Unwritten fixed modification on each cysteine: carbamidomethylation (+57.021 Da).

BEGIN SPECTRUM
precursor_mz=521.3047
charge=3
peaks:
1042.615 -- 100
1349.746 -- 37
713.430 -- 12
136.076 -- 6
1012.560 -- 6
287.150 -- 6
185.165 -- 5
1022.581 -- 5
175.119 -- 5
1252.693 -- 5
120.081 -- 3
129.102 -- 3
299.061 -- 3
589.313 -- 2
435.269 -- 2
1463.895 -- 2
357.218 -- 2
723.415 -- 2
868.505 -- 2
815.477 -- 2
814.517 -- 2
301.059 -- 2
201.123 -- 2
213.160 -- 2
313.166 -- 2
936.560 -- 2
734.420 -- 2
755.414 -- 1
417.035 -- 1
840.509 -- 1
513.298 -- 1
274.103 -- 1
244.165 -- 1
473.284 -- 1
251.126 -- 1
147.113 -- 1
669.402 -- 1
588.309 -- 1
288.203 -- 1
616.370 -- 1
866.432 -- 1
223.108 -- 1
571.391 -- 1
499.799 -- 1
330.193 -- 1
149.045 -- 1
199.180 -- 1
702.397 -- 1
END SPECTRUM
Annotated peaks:
175.119	y1 +R
669.402	y7
936.560	y10 +PGL
1252.693	y12 +CR
1349.746	y13 +P
213.160	b2 +IV
185.165	a2
Assignment: IVPCRPGLGGAIVPR (confidence 0.90)
Modified residues: only the fixed ones
Formula: C69H120N22O17S
Calculated mass: 1560.8923 Da
Precursor error: +0.0 ppm
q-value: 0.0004
Residues whose order the peaks leave open: I1-V2, C4-R5, P6-L8, G9-P14

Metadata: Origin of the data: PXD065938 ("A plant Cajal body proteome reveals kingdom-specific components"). Origin (species): Nicotiana benthamiana. The sample: material: leaf nuclear fractions and isolated Cajal bodies; extract: fluorescence-activated sorted nuclei and particles, crosslink reversed; method: label-free, Orbitrap Exploris 480, top20 HCD; pooled peak list. The proteins had been digested by trypsin. Processing: isotope clusters collapsed and converted to charge 1; other peaks left as measured.